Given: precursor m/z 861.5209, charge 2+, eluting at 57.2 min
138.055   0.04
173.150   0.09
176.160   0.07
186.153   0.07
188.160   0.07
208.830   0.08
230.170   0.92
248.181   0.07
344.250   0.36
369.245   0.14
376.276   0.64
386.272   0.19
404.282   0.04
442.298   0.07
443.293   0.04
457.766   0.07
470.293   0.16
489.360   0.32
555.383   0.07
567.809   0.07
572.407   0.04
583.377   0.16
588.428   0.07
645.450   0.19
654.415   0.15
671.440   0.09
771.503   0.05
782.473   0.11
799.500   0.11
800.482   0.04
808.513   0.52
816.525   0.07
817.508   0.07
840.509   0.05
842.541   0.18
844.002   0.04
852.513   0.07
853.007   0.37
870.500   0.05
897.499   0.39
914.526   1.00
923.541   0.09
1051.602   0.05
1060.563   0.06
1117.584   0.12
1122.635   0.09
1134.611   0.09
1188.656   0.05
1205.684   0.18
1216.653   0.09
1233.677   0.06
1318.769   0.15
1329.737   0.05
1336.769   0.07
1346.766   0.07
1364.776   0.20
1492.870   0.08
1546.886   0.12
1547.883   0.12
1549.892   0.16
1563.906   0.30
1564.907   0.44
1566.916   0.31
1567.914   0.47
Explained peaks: 376.276 (y1 +K[TMT6plex]), 489.360 (y2 +L), 588.428 (y3 +V), 645.450 (y4 +G), 808.513 (y5 +Y), 923.541 (y6 +D), 1051.602 (y7 +Q), 1122.635 (y8 +A), 1336.769 (y10 +TI), 386.272 (b1 +[TMT6plex]-R), 671.440 (b4 +TIA), 799.500 (b5 +Q), 914.526 (b6 +D), 457.766 (b6 2+), 1134.611 (b8 +YG), 567.809 (b8 2+), 1233.677 (b9 +V), 1346.766 (b10 +L), 1318.769 (y10-H2O), 470.293 (b2-NH3), 583.377 (b3-NH3), 654.415 (b4-NH3), 782.473 (b5-NH3), 897.499 (b6-NH3), 1060.563 (b7-NH3), 1117.584 (b8-NH3), 1216.653 (b9-NH3), 1329.737 (b10-NH3), 572.407 (a3), 771.503 (a5), 1205.684 (a9), 852.513 (precursor-H2O 2+), 853.007 (precursor-NH3 2+), 230.170 (tag ion)
Proposed peptide: [TMT6plex]-RTIAQDYGVLK[TMT6plex], 0.99
Elemental formula: C72[13C]8H134N18[15N]2O21
Matched intensity: 63%
Bond coverage: 9 of 10
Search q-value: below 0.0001
Protein's organism: Homo sapiens

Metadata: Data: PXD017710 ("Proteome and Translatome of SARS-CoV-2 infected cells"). The sample derives from Homo sapiens. Sample details: run type: fraction series; material: cells; fraction: 6. enzyme=trypsin. Spectra were acquired by HCD fragmentation; the instrument was Q Exactive HF.